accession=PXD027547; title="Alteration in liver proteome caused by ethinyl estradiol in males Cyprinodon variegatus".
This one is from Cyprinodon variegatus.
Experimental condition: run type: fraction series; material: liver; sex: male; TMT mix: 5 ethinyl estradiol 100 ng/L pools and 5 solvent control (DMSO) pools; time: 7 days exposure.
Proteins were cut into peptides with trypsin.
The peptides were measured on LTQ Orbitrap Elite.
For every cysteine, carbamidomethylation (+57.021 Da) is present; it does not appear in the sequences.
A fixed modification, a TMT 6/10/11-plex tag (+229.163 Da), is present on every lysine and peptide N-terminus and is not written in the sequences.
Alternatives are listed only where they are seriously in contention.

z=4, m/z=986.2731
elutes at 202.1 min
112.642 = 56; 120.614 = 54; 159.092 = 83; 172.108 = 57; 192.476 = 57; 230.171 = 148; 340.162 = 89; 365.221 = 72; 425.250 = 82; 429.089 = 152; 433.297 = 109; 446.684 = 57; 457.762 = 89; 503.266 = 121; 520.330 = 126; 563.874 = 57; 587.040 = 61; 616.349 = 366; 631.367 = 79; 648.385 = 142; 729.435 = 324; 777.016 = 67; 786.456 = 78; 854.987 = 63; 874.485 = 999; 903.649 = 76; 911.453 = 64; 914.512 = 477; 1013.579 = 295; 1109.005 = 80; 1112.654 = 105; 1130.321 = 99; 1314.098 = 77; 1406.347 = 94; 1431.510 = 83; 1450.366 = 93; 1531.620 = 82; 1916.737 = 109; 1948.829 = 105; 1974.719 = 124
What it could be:
1. DASLLGQVVLGSSSGPGQGLLVNSWMGDIPEQSGK | 90%
Modifications: only the fixed ones
Elemental formula: C166[13C]8H283N43[15N]2O56S
Theoretical neutral mass: 3941.0610 Da
Bonds covered: 11 of 34
From protein: Ependymin-like (A0A3Q2CNJ9)
Taxon: Cyprinodon variegatus
Observed mass: 3941.063 Da
Residues whose order the peaks leave open: D1-S3, L10-I29, P30-E31, G34-K35
Explained peaks:
112.642 = 56 ?; 120.614 = 54 ?; 159.092 = 83 immonium W; 172.108 = 57 ?; 192.476 = 57 ?; 230.171 = 148 whole tag; 340.162 = 89 int. GPGQ; 365.221 = 72 ?; 425.250 = 82 ?; 429.089 = 152 ?; 433.297 = 109 y2; 446.684 = 57 ?; 457.762 = 89 ?; 503.266 = 121 b3; 520.330 = 126 y3; 563.874 = 57 ?; 587.040 = 61 ?; 616.349 = 366 b4; 631.367 = 79 y4-NH3; 648.385 = 142 y4; 729.435 = 324 b5; 777.016 = 67 ?; 786.456 = 78 b6; 854.987 = 63 ?; 874.485 = 999 y6; 903.649 = 76 ?; 911.453 = 64 ?; 914.512 = 477 b7; 1013.579 = 295 b8; 1109.005 = 80 ?; 1112.654 = 105 b9; 1130.321 = 99 ?; 1314.098 = 77 ?; 1406.347 = 94 ?; 1431.510 = 83 ?; 1450.366 = 93 ?; 1531.620 = 82 ?; 1916.737 = 109 ?; 1948.829 = 105 ?; 1974.719 = 124 ?